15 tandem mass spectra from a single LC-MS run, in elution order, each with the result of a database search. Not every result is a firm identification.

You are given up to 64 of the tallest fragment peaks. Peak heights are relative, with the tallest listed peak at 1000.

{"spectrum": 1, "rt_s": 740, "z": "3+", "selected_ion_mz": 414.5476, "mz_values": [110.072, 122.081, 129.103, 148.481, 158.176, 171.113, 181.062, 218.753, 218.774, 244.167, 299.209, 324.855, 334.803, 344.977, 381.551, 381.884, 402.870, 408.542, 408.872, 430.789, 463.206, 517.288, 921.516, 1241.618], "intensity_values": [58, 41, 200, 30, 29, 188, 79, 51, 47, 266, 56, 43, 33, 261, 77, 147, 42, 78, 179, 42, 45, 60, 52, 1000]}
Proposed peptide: no peptide assigned

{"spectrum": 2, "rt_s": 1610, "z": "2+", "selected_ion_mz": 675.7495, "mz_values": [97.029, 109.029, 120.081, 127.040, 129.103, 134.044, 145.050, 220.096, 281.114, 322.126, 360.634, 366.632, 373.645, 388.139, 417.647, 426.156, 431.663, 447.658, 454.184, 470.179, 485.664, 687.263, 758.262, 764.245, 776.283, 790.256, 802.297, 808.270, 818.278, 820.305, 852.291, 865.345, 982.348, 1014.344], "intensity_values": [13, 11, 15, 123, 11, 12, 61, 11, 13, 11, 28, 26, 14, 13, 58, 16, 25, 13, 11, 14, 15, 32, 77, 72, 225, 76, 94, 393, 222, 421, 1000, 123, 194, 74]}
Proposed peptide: unidentified

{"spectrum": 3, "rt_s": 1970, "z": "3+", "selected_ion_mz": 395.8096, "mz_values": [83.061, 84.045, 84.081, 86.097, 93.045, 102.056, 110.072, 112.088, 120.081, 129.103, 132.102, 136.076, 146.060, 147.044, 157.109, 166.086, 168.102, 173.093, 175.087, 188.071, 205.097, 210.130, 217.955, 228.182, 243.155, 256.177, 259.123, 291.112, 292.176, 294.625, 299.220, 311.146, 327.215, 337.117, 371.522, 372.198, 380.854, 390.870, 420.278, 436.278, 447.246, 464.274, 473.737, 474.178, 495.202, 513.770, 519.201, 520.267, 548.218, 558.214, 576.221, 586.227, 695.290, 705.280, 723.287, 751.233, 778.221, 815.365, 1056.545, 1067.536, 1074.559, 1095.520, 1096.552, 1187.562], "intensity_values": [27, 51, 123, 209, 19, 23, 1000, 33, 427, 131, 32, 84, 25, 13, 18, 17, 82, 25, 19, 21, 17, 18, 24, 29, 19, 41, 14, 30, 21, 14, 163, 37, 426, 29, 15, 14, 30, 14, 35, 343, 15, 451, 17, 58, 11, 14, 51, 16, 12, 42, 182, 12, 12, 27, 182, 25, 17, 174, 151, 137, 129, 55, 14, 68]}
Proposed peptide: unassigned

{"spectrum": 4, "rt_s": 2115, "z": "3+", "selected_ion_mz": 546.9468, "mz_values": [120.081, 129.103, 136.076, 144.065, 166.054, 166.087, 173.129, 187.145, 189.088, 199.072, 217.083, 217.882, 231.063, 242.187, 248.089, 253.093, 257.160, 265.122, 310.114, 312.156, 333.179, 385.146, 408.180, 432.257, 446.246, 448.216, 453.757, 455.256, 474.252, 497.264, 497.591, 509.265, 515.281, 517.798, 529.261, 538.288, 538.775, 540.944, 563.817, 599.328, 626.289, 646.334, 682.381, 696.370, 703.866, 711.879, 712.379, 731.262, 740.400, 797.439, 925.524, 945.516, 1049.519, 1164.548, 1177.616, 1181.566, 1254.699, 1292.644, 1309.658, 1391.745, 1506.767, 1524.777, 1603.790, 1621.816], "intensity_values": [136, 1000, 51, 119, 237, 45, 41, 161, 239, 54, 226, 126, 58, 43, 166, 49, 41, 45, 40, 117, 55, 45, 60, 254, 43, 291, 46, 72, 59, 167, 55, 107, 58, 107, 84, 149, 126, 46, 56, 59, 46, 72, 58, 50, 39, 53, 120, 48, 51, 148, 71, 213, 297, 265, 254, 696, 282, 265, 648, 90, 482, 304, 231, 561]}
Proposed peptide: DTLKGDRAGVLAGHDN, probability 99%
Ion assignments: 189.088 [a2], 199.072 [b2-H2O], 217.083 [b2], 231.063 [y2-NH3], 242.187 [int. LK], 248.089 [y2], 253.093 [int. HD], 310.114 [int. GHD], 312.156 [b3-H2O], 385.146 [y3], 497.264 [b5-H2O], 515.281 [b5], 540.944 [precursor-H2O+++], 563.817 [b11++], 599.328 [b12++], 626.289 [y6], 646.334 [y13-H2O++], 696.370 [b14++], 711.879 [y14++], 1164.548 [y12-NH3], 1181.566 [y12], 1254.699 [b13], 1292.644 [y13-NH3], 1309.658 [y13], 1391.745 [b14], 1506.767 [b15]

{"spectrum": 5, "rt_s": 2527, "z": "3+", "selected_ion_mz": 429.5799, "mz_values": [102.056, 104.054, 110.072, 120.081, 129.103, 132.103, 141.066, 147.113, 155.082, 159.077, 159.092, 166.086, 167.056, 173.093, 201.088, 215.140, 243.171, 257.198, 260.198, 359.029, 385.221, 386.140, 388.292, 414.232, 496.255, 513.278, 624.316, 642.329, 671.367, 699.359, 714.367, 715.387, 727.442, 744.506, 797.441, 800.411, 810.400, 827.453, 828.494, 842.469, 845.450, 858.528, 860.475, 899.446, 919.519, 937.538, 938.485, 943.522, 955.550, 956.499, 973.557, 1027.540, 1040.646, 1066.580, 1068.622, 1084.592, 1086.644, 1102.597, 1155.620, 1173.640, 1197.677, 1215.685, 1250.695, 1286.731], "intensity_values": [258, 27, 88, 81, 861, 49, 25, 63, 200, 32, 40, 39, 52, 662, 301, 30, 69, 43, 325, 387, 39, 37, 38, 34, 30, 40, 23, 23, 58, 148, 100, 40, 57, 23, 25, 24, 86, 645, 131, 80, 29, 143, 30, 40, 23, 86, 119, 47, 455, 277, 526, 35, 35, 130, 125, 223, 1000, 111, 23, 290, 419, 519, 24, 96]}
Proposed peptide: AELDRQWKKI, probability 95%
Ion assignments: 102.056 [E immonium], 132.103 [y1], 159.092 [W immonium], 173.093 [a2], 201.088 [b2], 243.171 [y2-NH3], 257.198 [int. KK], 260.198 [y2], 385.221 [int. LDR], 388.292 [y3], 513.278 [int. LDRQ], 858.528 [y6], 899.446 [b7], 955.550 [y7-H2O], 973.557 [y7], 1027.540 [b8], 1068.622 [y8-H2O], 1086.644 [y8], 1155.620 [b9], 1197.677 [y9-H2O], 1215.685 [y9], 1286.731 [precursor]

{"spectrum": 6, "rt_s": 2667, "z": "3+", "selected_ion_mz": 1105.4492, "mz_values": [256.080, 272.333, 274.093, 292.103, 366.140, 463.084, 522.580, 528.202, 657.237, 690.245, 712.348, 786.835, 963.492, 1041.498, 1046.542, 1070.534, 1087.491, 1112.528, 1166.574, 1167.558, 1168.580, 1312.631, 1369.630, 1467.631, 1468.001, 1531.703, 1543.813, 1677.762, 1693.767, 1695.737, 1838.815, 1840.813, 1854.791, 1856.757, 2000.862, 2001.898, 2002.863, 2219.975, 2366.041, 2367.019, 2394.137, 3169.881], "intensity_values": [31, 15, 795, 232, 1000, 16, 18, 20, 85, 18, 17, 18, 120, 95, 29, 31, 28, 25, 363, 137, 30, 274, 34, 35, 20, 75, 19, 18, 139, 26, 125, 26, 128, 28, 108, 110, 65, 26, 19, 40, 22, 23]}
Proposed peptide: unassigned

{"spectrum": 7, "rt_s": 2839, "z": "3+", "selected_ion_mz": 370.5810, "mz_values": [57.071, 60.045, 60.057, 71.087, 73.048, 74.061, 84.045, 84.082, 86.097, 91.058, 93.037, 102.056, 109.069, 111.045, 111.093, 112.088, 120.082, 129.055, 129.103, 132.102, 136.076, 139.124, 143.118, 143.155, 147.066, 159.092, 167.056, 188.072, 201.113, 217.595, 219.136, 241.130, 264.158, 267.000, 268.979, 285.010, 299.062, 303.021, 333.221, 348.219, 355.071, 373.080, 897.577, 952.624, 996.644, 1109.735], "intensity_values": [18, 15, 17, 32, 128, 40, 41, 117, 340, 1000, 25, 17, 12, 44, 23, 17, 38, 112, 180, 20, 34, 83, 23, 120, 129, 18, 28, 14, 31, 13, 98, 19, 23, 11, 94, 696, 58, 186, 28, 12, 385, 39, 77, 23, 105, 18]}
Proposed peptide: unassigned

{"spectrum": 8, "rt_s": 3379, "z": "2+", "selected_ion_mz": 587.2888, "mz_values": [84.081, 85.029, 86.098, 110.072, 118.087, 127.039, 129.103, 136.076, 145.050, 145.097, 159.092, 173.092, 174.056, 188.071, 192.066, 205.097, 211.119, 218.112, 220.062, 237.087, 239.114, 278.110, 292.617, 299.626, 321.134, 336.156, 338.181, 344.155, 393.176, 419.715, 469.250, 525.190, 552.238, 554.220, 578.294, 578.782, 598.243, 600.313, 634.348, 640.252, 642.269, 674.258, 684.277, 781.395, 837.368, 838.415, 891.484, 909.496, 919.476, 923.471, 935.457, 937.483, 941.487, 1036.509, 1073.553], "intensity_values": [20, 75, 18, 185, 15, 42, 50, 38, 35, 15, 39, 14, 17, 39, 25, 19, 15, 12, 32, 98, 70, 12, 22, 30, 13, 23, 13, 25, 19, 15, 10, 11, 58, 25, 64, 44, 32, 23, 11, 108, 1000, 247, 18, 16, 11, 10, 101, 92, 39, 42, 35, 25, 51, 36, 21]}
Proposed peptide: HTVYVVHDGF, probability 45%
Ion assignments: 110.072 [H immonium], 136.076 [Y immonium], 205.097 [y2-H2O], 211.119 [a2], 239.114 [b2], 338.181 [b3], 578.782 [precursor-NH3++], 600.313 [b5], 935.457 [y8], 1036.509 [y9]

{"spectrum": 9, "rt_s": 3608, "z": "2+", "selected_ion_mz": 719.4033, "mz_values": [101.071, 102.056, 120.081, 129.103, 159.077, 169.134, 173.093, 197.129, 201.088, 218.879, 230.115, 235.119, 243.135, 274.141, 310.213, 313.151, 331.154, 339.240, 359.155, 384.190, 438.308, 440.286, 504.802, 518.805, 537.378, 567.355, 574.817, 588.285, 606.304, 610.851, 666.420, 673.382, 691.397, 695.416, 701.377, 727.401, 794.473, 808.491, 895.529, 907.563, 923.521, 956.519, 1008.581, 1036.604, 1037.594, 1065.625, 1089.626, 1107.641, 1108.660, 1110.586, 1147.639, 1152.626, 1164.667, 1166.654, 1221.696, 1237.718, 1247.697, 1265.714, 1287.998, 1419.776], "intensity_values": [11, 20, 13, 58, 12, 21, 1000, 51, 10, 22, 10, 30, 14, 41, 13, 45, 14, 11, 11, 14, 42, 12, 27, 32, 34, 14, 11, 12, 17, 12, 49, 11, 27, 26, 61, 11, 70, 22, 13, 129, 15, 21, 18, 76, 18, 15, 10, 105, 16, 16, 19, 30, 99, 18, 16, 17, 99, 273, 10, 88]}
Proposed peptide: VPIKVEQIEAGTPG, probability 99%
Ion assignments: 101.071 [Q immonium], 102.056 [E immonium], 159.077 [int. GT], 169.134 [a2], 173.093 [y2], 197.129 [b2], 201.088 [int. EA], 230.115 [int. AGT], 243.135 [int. IE], 274.141 [y3], 310.213 [b3], 313.151 [y4-H2O], 339.240 [int. PIK], 359.155 [int. EAGT], 384.190 [y5-H2O], 438.308 [b4], 518.805 [b9++], 537.378 [b5], 567.355 [int. PIKVE], 666.420 [b6], 695.416 [int. PIKVEQ], 794.473 [b7], 907.563 [b8], 1036.604 [b9], 1089.626 [b10-H2O], 1107.641 [b10], 1110.586 [y11-H2O], 1147.639 [b11-NH3], 1164.667 [b11], 1237.718 [a12], 1247.697 [b12-H2O], 1265.714 [b12]

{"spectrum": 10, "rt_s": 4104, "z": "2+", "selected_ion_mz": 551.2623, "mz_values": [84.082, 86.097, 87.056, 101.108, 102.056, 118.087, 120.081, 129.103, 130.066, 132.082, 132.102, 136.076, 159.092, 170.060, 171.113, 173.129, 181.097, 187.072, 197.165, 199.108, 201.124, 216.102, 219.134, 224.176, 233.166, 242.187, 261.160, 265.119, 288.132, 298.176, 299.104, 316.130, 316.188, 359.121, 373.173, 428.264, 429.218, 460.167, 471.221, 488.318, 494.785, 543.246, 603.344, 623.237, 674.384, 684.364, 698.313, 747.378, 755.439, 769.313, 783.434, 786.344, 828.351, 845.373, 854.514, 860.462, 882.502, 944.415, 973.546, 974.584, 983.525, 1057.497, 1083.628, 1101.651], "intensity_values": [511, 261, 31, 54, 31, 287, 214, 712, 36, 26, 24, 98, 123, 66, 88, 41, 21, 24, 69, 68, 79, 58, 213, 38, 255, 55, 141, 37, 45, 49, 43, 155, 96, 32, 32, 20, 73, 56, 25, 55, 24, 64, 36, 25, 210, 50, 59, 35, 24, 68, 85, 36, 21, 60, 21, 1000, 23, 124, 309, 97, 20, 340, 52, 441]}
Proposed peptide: WEIENNPTV, probability 90%
Ion assignments: 86.097 [L/I immonium], 87.056 [N immonium], 102.056 [E immonium], 118.087 [y1], 159.092 [W immonium], 201.124 [y2-H2O], 219.134 [y2], 288.132 [a2], 298.176 [y3-H2O], 316.130 [b2], 316.188 [y3], 429.218 [b3], 769.313 [b6-NH3], 786.344 [b6]
Further peaks fit a co-eluting peptide: KLWADRISL, 2+, precursor 551.33. Ions: 132.102 [y1], 242.187 [b2], 428.264 [b3], 488.318 [y4], 603.344 [y5], 674.384 [y6], 860.462 [y7], 973.546 [y8]

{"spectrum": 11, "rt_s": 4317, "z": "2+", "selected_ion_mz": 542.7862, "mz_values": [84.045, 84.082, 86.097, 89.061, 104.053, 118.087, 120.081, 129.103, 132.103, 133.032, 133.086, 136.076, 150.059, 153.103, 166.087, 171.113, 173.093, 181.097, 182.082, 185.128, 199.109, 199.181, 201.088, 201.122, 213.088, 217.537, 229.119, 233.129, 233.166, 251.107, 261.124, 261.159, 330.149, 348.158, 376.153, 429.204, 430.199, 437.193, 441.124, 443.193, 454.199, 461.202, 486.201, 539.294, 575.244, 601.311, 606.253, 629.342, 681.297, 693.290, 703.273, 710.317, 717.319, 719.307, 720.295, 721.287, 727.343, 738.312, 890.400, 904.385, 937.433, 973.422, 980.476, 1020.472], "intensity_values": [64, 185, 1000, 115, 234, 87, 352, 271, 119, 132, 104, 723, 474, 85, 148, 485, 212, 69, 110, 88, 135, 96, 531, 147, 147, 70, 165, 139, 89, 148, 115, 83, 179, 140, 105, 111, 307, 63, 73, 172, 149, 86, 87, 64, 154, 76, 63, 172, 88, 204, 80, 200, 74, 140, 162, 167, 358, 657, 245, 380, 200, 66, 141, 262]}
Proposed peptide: no confident match

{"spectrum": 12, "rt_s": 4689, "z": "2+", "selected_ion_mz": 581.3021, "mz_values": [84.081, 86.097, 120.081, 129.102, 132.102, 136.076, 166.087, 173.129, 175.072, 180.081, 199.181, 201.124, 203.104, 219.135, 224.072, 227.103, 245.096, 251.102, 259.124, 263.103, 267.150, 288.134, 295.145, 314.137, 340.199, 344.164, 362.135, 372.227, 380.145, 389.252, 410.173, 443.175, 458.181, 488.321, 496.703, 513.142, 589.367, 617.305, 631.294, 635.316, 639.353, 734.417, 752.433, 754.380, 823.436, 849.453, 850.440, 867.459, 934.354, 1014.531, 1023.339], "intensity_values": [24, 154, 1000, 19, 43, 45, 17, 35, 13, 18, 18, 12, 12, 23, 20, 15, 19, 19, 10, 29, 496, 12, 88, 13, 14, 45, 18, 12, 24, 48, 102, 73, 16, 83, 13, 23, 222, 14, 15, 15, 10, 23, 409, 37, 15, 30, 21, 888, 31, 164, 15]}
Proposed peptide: none found

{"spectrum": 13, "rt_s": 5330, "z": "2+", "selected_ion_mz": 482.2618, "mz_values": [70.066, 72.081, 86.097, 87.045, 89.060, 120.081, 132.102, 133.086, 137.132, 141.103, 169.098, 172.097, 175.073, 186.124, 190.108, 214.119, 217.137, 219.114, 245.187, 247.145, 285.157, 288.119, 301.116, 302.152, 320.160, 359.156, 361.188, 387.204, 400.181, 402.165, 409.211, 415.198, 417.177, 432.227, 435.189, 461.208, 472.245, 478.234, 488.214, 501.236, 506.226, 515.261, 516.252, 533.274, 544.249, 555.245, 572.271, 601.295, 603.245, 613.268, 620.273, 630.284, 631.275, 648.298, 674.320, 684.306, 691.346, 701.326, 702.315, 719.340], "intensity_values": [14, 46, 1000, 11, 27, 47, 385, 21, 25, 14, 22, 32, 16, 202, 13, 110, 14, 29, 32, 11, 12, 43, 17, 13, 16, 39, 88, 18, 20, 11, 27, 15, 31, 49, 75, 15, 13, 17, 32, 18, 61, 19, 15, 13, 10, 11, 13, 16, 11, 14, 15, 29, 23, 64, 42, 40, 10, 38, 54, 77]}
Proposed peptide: NVFATDAIL, probability 95%
Ion assignments: 72.081 [V immonium], 86.097 [L/I immonium], 120.081 [F immonium], 132.102 [y1], 186.124 [a2], 214.119 [b2], 219.114 [int. FA], 245.187 [y2], 247.145 [int. VF], 288.119 [int. ATD], 302.152 [int. FAT-H2O], 320.160 [int. FAT], 359.156 [int. ATDA], 361.188 [b3], 415.198 [b4-NH3], 432.227 [b4], 435.189 [int. FATD], 515.261 [b5-H2O], 516.252 [b5-NH3], 533.274 [b5], 630.284 [b6-H2O], 631.275 [b6-NH3], 648.298 [b6], 691.346 [a7], 701.326 [b7-H2O], 702.315 [b7-NH3], 719.340 [b7]

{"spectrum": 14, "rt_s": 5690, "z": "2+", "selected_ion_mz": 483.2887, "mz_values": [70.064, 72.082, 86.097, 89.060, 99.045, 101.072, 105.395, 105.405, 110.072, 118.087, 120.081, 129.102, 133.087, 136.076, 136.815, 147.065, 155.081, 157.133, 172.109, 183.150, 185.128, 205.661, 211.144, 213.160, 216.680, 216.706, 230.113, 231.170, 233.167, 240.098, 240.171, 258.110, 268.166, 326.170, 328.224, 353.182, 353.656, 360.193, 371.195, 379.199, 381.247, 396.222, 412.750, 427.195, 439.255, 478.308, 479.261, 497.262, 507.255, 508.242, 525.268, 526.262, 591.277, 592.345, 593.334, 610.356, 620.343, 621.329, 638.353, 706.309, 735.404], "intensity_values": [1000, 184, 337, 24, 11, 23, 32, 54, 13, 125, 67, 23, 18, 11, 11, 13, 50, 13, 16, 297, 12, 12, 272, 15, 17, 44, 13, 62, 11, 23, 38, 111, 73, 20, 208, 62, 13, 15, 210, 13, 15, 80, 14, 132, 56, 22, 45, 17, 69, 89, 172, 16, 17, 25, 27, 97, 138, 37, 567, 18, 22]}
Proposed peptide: QELPGLPLV, probability 95%
Ion assignments: 70.064 [P immonium], 72.082 [V immonium], 86.097 [L/I immonium], 101.072 [a1], 118.087 [y1], 155.081 [int. PG], 183.150 [int. LP-CO], 211.144 [int. LP], 213.160 [y2-H2O], 230.113 [a2], 231.170 [y2], 240.098 [b2-H2O], 258.110 [b2], 268.166 [int. LPG], 328.224 [y3], 353.182 [b3-H2O], 371.195 [b3], 478.308 [int. PGLPL], 507.255 [b5-H2O], 508.242 [b5-NH3], 525.268 [b5], 610.356 [a6], 620.343 [b6-H2O], 621.329 [b6-NH3], 638.353 [b6], 735.404 [b7]

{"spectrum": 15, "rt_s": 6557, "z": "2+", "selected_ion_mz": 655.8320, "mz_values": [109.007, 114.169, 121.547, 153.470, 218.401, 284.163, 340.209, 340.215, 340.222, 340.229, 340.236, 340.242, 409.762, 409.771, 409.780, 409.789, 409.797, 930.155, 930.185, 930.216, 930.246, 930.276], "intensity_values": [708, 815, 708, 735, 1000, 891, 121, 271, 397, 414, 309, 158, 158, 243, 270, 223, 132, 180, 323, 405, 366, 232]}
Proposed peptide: unknown

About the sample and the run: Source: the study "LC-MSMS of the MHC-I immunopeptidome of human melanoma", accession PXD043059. The biological source of the sample is Homo sapiens. These are peptides measured without any protease digest. The peptides were measured on orbitrap.